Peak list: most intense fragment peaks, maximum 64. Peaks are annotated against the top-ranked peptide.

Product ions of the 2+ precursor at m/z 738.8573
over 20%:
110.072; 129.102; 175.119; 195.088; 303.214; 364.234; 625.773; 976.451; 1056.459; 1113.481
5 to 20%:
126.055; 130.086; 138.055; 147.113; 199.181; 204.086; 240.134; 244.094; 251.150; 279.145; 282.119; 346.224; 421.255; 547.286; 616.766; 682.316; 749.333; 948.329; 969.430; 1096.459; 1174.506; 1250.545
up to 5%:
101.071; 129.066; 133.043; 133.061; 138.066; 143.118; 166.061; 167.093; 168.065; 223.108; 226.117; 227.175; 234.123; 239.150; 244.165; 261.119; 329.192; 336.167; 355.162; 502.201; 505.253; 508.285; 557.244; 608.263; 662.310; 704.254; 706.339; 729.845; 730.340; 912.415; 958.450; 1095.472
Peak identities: 625.773 y(11)²⁺, 303.214 y(2), 1113.481 y(10), 110.072 imm(H), 175.119 y(1), 364.234 b(3), 195.088 HG internal, 1056.459 y(9), 1250.545 y(11), 199.181 a(2), 616.766 y(11)-H2O²⁺, 969.430 y(8), 547.286 y(4), 682.316 y(12)²⁺, 346.224 b(3)-H2O, 1174.506 b(11), 251.150 IH internal, 282.119 HGS internal, 421.255 b(4), 1096.459 y(10)-NH3, 508.285 b(5), 730.340 precursor-NH3²⁺, 912.415 y(7), 557.244 y(10)²⁺, 662.310 y(5), 729.845 precursor-H2O²⁺, 1095.472 y(10)-H2O, 227.175 b(2), 167.093 HG-CO internal
Best hit: IIHGSGYSDEDKR (0.60); else IIHGSGYSDEDRK (0.30)
The evidence is split between these peptides.

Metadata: Sample species: Homo sapiens. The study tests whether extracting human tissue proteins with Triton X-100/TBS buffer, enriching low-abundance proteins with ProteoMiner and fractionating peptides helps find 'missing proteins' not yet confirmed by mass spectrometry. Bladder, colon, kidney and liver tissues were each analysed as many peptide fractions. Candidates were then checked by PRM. Sample details: material: liver tissue; method: LC-MS/MS, Q Exactive HF. The peptides come from proteins digested with trypsin. The method of fragmentation was HCD.